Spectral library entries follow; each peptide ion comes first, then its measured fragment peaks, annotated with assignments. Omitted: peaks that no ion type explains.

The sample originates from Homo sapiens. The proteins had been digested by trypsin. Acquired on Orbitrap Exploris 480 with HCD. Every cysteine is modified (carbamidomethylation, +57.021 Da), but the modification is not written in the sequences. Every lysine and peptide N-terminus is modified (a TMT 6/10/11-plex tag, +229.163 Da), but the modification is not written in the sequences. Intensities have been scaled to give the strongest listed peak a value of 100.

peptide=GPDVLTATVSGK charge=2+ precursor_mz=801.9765
(230.1701 92)[whole tag] (259.1963 8)[a1]
(287.1915 25)[b1] (312.1545 7)[int PDV]
(376.2746 17)[y1] (433.2976 19)[y2]
(499.2712 100)[b3] (520.3284 36)[y3]
(570.3434 4)[a4] (598.3405 30)[b4]
(619.3987 15)[y4] (683.4266 5)[a5]
(711.4247 19)[b5] (720.4443 14)[y5]
(791.4786 12)[y6] (812.4602 10)[b6]
(883.5041 7)[b7] (892.5333 16)[y7]
(984.5607 8)[b8] (1005.6036 8)[y8]
(1104.6948 7)[y9]
Probability: 0.99

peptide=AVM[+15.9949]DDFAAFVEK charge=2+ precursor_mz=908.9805
(120.0807 43)[imm F] (230.1700 100)[whole tag]
(273.2124 15)[a1] (301.2065 38)[b1]
(372.2812 40)[a2] (376.2753 59)[y1]
(400.2741 28)[b2] (483.3135 8)[b3-CH4SO]
(505.3190 26)[y2] (598.3370 19)[b4-CH4SO]
(604.3864 13)[y3] (713.3666 29)[b5-CH4SO]
(751.4607 17)[y4] (777.3677 9)[b5]
(822.4894 18)[y5] (860.4337 15)[b6-CH4SO]
(876.9837 79)[p-CH4SO 2+] (893.5347 11)[y6]
(1002.5150 24)[b8-CH4SO] (1040.6089 18)[y7]
(1149.5752 12)[b9-CH4SO] (1155.6251 16)[y8]
(1353.6940 16)[y10-CH4SO] (1377.6815 6)[b11-CH4SO]
Probability: 0.99

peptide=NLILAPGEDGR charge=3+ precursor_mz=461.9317
(112.0871 6)[imm R-NH3] (175.1194 10)[y1]
(230.1702 46)[whole tag] (232.1398 46)[y2]
(315.6476 20)[y6 2+] (344.2141 40)[b1]
(347.1674 6)[y3] (399.1529 11)[int PGED]
(429.3027 18)[a2] (457.2965 100)[b2]
(476.2063 6)[y4] (533.2316 56)[y5]
(542.3914 8)[a3] (570.3801 100)[b3]
(630.2803 56)[y6] (683.4650 37)[b4]
(701.3223 9)[y7]
Probability: 0.99